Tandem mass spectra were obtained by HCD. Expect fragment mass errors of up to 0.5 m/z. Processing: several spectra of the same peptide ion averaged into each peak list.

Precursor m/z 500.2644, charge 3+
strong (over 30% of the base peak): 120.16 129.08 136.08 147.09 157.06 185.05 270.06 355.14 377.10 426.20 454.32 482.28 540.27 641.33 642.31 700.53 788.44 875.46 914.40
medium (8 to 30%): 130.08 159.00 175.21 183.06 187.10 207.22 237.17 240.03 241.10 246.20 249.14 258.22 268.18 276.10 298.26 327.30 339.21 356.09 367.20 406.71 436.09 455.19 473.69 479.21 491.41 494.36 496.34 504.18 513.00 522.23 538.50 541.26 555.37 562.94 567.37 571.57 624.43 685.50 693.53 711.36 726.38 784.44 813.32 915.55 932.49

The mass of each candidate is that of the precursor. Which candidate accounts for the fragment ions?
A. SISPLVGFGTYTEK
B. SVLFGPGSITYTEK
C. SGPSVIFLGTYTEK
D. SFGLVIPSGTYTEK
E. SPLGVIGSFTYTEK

SPLGVIGSFTYTEK (E). Matched fragment ions of the b and y series: 5 for A, 7 for B, 7 for C, 6 for D and 15 for E.

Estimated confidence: 99%
Assignments: {"y1 +K": 147.09, "y2 +E": 276.10, "y3 +T": 377.10, "y4 +Y": 540.27, "y5 +T": 641.33, "y6 +F": 788.44, "y7 +S": 875.46, "y8 +G": 932.49, "b2 +SP": 185.05, "b3 +L": 298.26, "b4 +G": 355.14, "b5 +V": 454.32, "b6 +I": 567.37, "b7 +G": 624.43, "b8 +S": 711.36, "y1-18": 129.08, "y4-18": 522.23, "a2": 157.06, "prec-18^3+": 494.36, "imm(F)": 120.16, "imm(Y)": 136.08, "b5 isotope": 455.19, "y4 isotope": 541.26, "y5 isotope": 642.31}